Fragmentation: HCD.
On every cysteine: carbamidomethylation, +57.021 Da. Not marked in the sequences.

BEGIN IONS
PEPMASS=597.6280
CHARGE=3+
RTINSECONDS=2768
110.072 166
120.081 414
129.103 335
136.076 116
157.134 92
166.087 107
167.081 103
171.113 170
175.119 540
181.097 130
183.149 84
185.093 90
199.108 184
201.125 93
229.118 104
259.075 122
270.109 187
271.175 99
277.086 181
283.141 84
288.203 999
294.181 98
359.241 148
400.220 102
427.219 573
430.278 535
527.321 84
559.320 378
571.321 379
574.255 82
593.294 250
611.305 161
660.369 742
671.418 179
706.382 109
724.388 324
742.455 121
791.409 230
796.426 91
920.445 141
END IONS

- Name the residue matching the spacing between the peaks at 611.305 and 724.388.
  The residue matching the gap of 113.083 is leucine or isoleucine (L/I), residue mass 113.084.

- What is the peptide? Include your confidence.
  PTLDPSLM[Oxidation]EMTEAALR, 99%

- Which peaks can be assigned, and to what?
  167.08 [int(PS-H2O)]; 171.11 [a2]; 175.12 [y1]; 181.10 [b2-H2O]; 185.09 [int(PS)]; 199.11 [b2]; 201.13 [int(SL)]; 229.12 [int(LD)]; 259.08 [int(M[Oxidation]E-H2O)]; 271.18 [y2-NH3]; 277.09 [int(M[Oxidation]E)]; 288.20 [y2]; 294.18 [b3-H2O]; 359.24 [y3]; 427.22 [b4]; 430.28 [y4]; 559.32 [y5]; 574.26 [int(PSLM[Oxidation]E)]; 593.29 [b6-H2O]; 611.31 [b6]; 660.37 [y6]; 706.38 [b7-H2O]; 724.39 [b7]; 791.41 [y7]; 920.45 [y8]

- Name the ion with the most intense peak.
  It is y2 at m/z 288.203: the last 2 residues (LR), charge 1+.

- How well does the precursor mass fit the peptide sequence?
  Calculated m/z: 597.6270; error: +1.8 ppm.

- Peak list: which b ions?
  b2, b4, b6 and b7.